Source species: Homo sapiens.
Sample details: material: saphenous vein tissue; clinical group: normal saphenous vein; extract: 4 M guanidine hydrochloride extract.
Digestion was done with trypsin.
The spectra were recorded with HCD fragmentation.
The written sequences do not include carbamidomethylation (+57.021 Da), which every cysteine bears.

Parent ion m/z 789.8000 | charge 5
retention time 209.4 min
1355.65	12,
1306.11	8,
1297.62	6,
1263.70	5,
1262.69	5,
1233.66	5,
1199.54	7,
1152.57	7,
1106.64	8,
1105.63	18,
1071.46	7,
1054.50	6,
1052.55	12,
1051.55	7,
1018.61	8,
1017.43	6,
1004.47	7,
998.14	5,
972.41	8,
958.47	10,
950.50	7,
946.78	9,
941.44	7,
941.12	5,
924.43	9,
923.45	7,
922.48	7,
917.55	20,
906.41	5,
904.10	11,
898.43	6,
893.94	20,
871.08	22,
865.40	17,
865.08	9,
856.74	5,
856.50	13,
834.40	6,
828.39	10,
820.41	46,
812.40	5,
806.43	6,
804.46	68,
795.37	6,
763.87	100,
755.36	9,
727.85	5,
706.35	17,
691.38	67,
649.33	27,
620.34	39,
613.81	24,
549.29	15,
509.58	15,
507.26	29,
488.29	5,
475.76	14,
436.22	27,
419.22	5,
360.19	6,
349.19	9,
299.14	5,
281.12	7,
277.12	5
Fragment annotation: [(349.19, "y_3"), (436.22, "y_4"), (507.26, "y_5"), (620.34, "y_6"), (691.38, "y_7"), (795.37, "b_20³⁺"), (804.46, "y_8"), (806.43, "y_22³⁺"), (812.40, "b_14-H2O²⁺"), (917.55, "y_9"), (1018.61, "y_10"), (1105.63, "y_11")]
Matches:
#1 [+42.0106]-YGVKPHDIFEANDLFENTNHTQVQSTLLALASMAK	90%
PTMs: acetylation on the N-terminus | Taxon: Homo sapiens | Precursor neutral mass: 3943.964 Da | Order not fixed by the main ion series: Y1-D13, L14-H20, T21-Q24, M33-K35